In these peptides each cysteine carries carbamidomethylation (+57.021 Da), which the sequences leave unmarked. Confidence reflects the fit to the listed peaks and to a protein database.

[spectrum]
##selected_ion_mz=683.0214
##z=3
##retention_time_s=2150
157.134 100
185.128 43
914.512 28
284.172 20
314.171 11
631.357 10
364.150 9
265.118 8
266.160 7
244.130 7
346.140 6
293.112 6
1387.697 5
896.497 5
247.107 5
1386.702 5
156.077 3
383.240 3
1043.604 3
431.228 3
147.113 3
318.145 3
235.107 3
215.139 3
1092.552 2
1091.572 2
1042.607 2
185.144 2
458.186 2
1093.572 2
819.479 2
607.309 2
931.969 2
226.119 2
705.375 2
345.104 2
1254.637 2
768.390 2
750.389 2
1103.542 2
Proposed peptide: AIEYAIDNDKPSVTFVHK
How sure: confident
Next best: none
Monoisotopic mass: 2046.0422 Da
Share of listed intensity explained: 89%
Backbone bonds with an ion: 10 of 17
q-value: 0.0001
Protein match: Isocitrate dehydrogenase [NADP] (icd, P56063)
Organism: Helicobacter pylori
Observed mass: 2046.042 Da
Order not shown by the fragments: A1-I2, Y4-A5, D7-D9, P11-V13, T14-F15
Annotated peaks:
- 147.113: y1
- 284.172: y2
- 383.240: y3
- 631.357: y5
- 914.512: y8
- 1042.607: y9
- 1386.702: y12
- 750.389: y13++
- 931.969: y16++
- 185.128: b2
- 314.171: b3
- 266.160: y2-H2O
- 896.497: y8-H2O
- 1254.637: y11-NH3
- 157.134: a2
- 235.107: internal YA
- 244.130: internal DK
- 265.118: internal EY-CO
- 293.112: internal EY
- 345.104: internal DND
- 346.140: internal EYA-H2O
- 364.150: internal EYA
- 458.186: internal IDND
- 1043.604: y9 13C
- 1387.697: y12 13C

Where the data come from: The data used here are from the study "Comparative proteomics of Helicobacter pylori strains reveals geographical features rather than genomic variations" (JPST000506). The sample: organism: Helicobacter pylori. The proteins had been digested by trypsin.